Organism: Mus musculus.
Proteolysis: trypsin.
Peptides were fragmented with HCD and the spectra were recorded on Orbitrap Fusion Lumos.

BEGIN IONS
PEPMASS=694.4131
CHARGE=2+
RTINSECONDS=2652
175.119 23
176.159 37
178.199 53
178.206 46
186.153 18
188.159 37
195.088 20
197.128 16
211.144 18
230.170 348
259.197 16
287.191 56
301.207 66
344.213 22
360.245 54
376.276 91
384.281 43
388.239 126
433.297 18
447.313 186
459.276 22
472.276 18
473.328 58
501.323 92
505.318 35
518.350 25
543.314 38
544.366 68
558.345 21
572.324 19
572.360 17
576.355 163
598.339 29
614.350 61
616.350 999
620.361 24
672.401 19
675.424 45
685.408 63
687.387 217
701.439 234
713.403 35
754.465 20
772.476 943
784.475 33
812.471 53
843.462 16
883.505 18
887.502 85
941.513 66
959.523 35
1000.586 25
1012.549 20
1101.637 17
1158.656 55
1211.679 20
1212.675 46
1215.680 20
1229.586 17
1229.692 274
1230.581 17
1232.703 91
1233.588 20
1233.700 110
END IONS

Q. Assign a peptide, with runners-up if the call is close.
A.
1. (tmt)-ASLDAEVPK(tmt) | 99%

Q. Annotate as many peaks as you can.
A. int. VP (197.128), tag ion (230.170), b1 (301.207), a2 (360.245), y1 (376.276), b2 (388.239), y2 (473.328), b3 (501.323), b4-H2O (598.339), b4 (616.350), prec-H2O²⁺ (685.408), b5 (687.387), y4 (701.439), y5-H2O (754.465), y5 (772.476), y6 (887.502), y7 (1000.586), b8 (1012.549)